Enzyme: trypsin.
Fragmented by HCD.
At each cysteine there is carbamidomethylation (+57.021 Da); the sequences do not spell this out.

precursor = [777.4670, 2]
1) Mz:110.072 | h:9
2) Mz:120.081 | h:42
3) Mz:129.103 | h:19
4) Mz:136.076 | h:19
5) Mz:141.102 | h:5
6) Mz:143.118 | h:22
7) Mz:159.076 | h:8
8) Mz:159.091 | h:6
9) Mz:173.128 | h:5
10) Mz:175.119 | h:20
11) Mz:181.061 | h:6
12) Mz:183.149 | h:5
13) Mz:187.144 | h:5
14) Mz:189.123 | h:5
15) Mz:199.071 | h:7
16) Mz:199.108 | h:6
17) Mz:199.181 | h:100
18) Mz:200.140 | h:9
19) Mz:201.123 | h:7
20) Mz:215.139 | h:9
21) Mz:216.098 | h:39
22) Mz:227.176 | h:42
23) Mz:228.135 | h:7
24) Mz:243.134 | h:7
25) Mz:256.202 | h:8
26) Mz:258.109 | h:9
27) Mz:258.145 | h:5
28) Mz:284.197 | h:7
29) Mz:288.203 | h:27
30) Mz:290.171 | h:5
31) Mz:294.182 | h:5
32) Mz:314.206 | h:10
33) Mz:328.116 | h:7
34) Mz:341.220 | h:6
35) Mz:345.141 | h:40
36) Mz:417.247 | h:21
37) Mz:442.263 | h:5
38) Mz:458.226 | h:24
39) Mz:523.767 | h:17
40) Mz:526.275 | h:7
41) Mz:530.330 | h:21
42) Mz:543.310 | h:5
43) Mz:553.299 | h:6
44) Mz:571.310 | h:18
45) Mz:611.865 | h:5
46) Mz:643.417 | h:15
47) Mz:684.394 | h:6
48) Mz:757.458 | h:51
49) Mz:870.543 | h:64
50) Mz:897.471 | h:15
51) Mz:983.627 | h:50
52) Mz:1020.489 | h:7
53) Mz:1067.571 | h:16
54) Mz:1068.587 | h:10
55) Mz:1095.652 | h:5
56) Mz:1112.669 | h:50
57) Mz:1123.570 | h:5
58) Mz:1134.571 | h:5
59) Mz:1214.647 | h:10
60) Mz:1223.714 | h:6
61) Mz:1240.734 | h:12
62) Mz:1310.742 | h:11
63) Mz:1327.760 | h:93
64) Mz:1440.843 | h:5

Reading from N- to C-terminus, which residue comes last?
R = arginine.

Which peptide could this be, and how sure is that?
IISQEILNLIELR, 0.99

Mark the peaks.
y1 175.119, y2 288.203, y3 417.247, y4 530.330, y5 643.417, y6 757.458, y7 870.543, y8 983.627, y9 1112.669, y10 1240.734, y11 1327.760, y12 1440.843, b2 227.176, b3 314.206, b4 442.263, b5 571.310, b6 684.394, y9-NH3 1095.652, y10-H2O²⁺ 611.865, y11-NH3 1310.742, b5-H2O 553.299, a2 199.181, int. IS-CO 173.128, int. LN-CO 200.140, int. IS 201.123, int. EI-CO 215.139, int. SQ 216.098, int. LN 228.135, int. EI 243.134, int. QE 258.109, int. ILN 341.220, int. SQE 345.141, int. ISQE 458.226

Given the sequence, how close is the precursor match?
The computed m/z is 777.4667; the error is therefore +0.4 ppm.

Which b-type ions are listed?
b2, b3, b4, b5 and b6.

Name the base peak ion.
The ion at m/z 199.181 is a2, corresponding to the first 2 residues (II), charge 1+, minus CO.

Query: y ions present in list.
y1, y2, y3, y4, y5, y6, y7, y8, y9, y10, y11 and y12.